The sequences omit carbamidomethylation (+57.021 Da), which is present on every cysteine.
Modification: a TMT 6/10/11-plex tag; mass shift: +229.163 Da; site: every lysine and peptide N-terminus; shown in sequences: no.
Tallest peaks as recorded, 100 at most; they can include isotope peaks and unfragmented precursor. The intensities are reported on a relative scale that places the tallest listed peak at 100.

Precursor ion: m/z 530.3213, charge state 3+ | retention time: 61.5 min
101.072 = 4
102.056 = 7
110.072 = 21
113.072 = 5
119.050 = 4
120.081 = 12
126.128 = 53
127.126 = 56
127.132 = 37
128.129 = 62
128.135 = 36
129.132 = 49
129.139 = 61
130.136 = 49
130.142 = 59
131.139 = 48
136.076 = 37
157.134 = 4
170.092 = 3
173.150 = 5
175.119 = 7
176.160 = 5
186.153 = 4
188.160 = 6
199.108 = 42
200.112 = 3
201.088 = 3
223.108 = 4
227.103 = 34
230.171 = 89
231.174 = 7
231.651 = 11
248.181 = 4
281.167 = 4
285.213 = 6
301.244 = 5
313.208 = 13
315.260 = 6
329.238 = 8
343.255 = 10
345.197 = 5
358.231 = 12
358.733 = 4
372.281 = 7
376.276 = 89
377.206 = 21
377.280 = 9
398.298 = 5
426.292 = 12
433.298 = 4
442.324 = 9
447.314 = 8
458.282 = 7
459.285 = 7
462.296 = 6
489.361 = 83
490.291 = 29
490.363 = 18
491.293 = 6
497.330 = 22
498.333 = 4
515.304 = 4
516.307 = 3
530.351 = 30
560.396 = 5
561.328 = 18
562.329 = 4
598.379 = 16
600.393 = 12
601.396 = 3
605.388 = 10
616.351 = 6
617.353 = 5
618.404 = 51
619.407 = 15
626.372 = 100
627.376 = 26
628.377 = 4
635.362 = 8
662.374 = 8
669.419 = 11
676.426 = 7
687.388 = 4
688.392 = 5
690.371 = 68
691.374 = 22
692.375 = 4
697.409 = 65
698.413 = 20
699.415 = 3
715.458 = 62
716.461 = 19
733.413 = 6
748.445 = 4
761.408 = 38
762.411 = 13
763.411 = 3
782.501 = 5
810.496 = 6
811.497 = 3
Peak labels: 102.056 -> Imm-E, 126.128 -> reporter ion, 127.126 -> reporter ion, 127.132 -> reporter ion, 128.129 -> reporter ion, 128.135 -> reporter ion, 129.132 -> reporter ion, 129.139 -> reporter ion, 130.136 -> reporter ion, 130.142 -> reporter ion, 131.139 -> reporter ion, 230.171 -> intact tag, 231.174 -> intact tag+i, 358.231 -> y4^2, 358.733 -> y4^2+i, 376.276 -> y1, 377.206 -> b1, 377.280 -> y1+i, 426.292 -> b2-64, 462.296 -> a2, 489.361 -> y2, 490.291 -> b2, 490.363 -> y2+i, 491.293 -> b2+i, 497.330 -> b3-64, 498.333 -> b3-64+i, 561.328 -> b3, 562.329 -> b3+i, 600.393 -> y3-18, 601.396 -> y3-18+i, 618.404 -> y3, 619.407 -> y3+i, 626.372 -> b4-64, 627.376 -> b4-64+i, 628.377 -> b4-64+2i, 662.374 -> a4, 690.371 -> b4, 691.374 -> b4+i, 692.375 -> b4+2i, 697.409 -> b5-64, 698.413 -> b5-64+i, 699.415 -> b5-64+2i, 715.458 -> y4, 716.461 -> y4+i, 733.413 -> a5, 761.408 -> b5, 762.411 -> b5+i, 763.411 -> b5+2i, 810.496 -> b6-64, 811.497 -> b6-64+i
What it could be:
  M[+15.9949]IAEAIPELK (99%)
PTMs: oxidation on M1
Molecular formula: C66[13C]8H127N13[15N]2O20S
Bond coverage: 9 of 9
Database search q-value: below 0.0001
From protein: Malate dehydrogenase, mitochondrial (Mdh2, P08249)
Protein's organism: Mus musculus
Precursor neutral mass: 1587.942 Da

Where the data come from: Sampled organism(s): Mus musculus. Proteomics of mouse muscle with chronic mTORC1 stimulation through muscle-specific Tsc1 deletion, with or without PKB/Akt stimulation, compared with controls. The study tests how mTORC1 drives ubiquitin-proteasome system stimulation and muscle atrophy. Experimental condition: material: skeletal muscle. Digestion: trypsin. The experiment used Q Exactive HF as its mass spectrometer.